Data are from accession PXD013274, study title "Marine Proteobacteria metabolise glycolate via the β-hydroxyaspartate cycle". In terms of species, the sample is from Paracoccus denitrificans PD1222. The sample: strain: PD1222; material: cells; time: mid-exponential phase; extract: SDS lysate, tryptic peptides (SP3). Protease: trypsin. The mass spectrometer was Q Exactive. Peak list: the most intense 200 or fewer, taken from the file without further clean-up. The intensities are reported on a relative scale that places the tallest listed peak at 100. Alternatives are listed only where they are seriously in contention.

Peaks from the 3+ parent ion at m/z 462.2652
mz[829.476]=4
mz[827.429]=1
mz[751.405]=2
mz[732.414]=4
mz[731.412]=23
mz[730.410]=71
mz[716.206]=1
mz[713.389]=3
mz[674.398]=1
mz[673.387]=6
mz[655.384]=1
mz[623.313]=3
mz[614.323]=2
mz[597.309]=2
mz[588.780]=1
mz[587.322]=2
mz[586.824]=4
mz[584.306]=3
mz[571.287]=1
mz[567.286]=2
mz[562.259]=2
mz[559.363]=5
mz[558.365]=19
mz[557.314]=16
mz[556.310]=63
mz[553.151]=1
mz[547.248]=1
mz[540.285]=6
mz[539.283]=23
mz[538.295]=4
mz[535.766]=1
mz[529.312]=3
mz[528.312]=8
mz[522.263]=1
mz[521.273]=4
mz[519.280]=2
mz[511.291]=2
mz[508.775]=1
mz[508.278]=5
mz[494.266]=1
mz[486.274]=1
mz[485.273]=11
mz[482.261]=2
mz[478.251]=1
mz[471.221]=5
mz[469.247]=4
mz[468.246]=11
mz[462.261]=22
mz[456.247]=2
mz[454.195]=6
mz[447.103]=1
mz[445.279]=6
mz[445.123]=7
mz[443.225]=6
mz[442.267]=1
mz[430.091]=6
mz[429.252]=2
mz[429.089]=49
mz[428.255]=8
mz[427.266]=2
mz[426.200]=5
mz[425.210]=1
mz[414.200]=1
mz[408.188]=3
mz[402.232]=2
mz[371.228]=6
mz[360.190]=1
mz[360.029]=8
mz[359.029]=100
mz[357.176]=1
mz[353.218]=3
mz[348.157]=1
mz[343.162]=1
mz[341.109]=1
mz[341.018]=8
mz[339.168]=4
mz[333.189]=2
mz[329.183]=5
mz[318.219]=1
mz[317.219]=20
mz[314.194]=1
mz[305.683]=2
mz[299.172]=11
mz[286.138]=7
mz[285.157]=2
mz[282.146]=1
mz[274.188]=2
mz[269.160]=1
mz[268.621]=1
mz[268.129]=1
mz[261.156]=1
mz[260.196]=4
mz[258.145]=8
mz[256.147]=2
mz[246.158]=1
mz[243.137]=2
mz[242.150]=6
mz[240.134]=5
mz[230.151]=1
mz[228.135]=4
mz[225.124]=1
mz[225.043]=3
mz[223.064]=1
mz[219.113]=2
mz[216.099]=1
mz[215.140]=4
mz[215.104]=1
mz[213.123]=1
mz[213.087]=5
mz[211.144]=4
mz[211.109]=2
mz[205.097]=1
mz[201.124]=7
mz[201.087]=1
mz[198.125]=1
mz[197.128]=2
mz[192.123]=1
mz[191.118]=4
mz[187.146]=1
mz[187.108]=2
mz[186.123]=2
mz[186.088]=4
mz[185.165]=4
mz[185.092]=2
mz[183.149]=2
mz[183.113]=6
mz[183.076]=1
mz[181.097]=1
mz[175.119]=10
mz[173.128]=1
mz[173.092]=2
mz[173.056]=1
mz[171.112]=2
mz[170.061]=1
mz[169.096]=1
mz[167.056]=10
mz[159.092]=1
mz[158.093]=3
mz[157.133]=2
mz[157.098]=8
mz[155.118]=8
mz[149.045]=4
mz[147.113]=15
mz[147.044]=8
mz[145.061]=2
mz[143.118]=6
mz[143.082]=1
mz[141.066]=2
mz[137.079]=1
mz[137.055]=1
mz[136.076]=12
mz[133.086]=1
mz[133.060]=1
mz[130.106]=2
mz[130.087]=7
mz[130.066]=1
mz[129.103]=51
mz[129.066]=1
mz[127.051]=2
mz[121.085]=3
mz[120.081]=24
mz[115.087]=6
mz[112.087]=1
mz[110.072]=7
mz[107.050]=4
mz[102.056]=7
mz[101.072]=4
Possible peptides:
* KEINAVGDLQGLK (confidence 99%)
PTMs: none | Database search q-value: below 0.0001 | Protein match: TRAP dicarboxylate transporter-DctP subunit (Pden_1563, A1B2B9) | Location: 172-184 | Organism: Paracoccus denitrificans | Precursor neutral mass: 1383.774 Da
Interpreted peaks:
m/z 101.072: imm(Q)
m/z 102.056: imm(E)
m/z 129.103: y1-H2O
m/z 130.087: y1-NH3
m/z 130.106: y1-H2O M+1
m/z 147.113: y1
m/z 228.135: internal AVG
m/z 230.151: a2
m/z 240.134: b2-H2O
m/z 243.137: b4²⁺
m/z 258.145: b2
m/z 260.196: y2
m/z 285.157: internal NAV
m/z 286.138: internal GDL
m/z 299.172: internal INA
m/z 317.219: y3
m/z 318.219: y3 M+1
m/z 339.168: internal EIN-H2O
m/z 343.162: internal AVGD
m/z 353.218: b3-H2O
m/z 357.176: internal EIN
m/z 371.228: b3
m/z 414.200: internal GDLQ
m/z 427.266: y4-H2O
m/z 428.255: y4-NH3
m/z 445.279: y4
m/z 468.246: b4-NH3
m/z 469.247: b4-NH3 M+1
m/z 485.273: b4
m/z 486.274: b4 M+1
m/z 528.312: a5
m/z 529.312: a5 M+1
m/z 538.295: b5-H2O
m/z 539.283: b5-NH3
m/z 540.285: b5-NH3 M+1
m/z 556.310: b5
m/z 557.314: b5 M+1
m/z 558.365: y5
m/z 655.384: b6
m/z 673.387: y6
m/z 713.389: y7-NH3
m/z 730.410: y7
m/z 731.412: y7 M+1
m/z 732.414: y7 M+2
m/z 827.429: b8
m/z 829.476: y8